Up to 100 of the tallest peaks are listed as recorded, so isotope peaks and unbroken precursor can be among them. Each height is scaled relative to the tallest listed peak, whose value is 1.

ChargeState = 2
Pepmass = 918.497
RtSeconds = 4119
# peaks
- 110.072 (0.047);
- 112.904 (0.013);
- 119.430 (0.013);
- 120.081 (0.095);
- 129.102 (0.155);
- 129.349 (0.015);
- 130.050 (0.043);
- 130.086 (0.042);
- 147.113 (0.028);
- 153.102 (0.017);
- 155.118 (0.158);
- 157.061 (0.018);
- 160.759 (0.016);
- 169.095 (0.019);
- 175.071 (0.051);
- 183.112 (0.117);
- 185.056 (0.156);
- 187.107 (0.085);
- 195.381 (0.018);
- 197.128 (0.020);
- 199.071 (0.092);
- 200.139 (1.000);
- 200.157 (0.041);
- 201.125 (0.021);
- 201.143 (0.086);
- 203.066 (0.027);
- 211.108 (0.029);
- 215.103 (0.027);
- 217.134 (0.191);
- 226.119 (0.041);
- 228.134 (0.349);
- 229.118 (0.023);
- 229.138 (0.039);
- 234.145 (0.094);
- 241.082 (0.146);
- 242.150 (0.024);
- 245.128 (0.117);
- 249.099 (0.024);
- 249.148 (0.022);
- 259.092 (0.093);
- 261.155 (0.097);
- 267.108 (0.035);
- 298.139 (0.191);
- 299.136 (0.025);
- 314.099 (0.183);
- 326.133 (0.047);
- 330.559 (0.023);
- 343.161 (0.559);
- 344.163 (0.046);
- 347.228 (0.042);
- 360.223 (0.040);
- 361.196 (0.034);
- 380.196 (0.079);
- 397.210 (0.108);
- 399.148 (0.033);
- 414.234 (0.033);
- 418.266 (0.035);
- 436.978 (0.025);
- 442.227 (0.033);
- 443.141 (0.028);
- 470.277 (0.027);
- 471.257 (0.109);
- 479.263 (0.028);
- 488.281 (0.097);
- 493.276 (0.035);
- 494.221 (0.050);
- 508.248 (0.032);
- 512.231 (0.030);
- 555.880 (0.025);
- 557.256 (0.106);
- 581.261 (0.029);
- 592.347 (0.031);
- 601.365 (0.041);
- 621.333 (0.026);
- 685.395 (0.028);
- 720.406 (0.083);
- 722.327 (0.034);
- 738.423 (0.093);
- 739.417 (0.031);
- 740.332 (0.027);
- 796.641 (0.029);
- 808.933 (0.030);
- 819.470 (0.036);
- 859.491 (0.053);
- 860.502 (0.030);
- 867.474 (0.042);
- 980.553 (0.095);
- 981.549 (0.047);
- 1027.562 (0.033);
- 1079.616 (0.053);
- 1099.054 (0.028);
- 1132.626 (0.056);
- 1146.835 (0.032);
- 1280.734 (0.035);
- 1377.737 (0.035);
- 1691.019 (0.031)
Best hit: (cam)-GLDVDSLVIEHIQVNK
Reliability: moderate, 75%
Measured neutral mass: 1834.979 Da
Marked peaks: y1 at 147.113, y2 at 261.155, y3 at 360.223, y4 at 488.281, y5 at 601.365, y6 at 738.423, y7 at 867.474, y8 at 980.553, y9 at 1079.616, b2 at 228.134, b3 at 343.161, b4 at 442.227, b5 at 557.256, y1-H2O at 129.102, y1-NH3 at 130.086, y4-NH3 at 471.257, y12-NH3 at 1377.737, a2 at 200.139, a4 at 414.234, int DS-CO at 175.071, int SL-H2O at 183.112, int DS-H2O at 185.056, int DV-CO at 187.107, int SL at 201.125, int DS at 203.066, int DV at 215.103, int LD at 229.118, int IQ at 242.150, int EH-H2O at 249.099, int EH at 267.108, int VIEH at 479.263, int IEHI at 493.276, int EHIQ at 508.248, immonium H at 110.072, a2 isotope at 201.143, b2 isotope at 229.138, b3 isotope at 344.163, y8 isotope at 981.549

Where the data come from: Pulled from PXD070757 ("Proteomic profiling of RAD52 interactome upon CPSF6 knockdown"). Organism of origin: Homo sapiens. Experimental condition: strain: HEK293T; material: cells; genotype: control shRNA; treatment: RAD52-FLAG bait; extract: anti-FLAG immunoprecipitation. Digestion: trypsin. Mass spectrometer: Q Exactive. Fragmentation method: HCD.